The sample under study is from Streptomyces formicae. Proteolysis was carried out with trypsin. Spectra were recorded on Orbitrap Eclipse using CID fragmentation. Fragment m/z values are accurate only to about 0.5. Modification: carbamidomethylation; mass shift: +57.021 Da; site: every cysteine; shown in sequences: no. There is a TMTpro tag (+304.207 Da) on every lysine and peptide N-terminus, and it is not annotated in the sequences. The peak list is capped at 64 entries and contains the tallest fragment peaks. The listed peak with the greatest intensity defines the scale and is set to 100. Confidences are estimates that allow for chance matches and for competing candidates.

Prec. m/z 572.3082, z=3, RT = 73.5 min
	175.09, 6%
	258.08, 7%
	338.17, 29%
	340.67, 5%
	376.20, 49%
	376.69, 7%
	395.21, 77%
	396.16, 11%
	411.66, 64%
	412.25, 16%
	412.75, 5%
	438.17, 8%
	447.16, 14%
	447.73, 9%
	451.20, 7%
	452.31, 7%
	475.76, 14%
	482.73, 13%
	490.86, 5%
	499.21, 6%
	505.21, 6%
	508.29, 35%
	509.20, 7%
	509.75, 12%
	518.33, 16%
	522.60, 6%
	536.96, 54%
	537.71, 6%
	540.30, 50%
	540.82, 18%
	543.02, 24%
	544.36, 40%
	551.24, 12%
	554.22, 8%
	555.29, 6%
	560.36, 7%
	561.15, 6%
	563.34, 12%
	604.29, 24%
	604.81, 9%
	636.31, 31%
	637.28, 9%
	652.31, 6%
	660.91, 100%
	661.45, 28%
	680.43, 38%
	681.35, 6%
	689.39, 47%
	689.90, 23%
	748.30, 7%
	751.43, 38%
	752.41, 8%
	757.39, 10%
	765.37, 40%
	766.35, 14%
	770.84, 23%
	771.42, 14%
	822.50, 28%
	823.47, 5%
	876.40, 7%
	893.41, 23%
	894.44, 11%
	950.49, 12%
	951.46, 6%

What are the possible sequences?
FVEAAQEQLGYR
Confidence in the match: 99%

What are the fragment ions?
175.09	y(1)+
338.17	y(2)+
395.21	y(3)+
508.29	y(4)+
636.31	y(5)+
765.37	y(6)+
893.41	y(7)+
447.16	y(7)++
482.73	y(8)++
518.33	y(9)++
452.31	b(1)+
551.24	b(2)+
680.43	b(3)+
751.43	b(4)+
376.20	b(4)++
822.50	b(5)+
950.49	b(6)+
475.76	b(6)++
540.30	b(7)++
604.29	b(8)++
660.91	b(9)++
689.39	b(10)++
770.84	b(11)++
876.40	y(7)-NH3+
396.16	y(3)+ 13C
509.20	y(4)+ 13C
637.28	y(5)+ 13C
681.35	b(3)+ 13C
752.41	b(4)+ 13C
766.35	y(6)+ 13C
823.47	b(5)+ 13C
894.44	y(7)+ 13C
951.46	b(6)+ 13C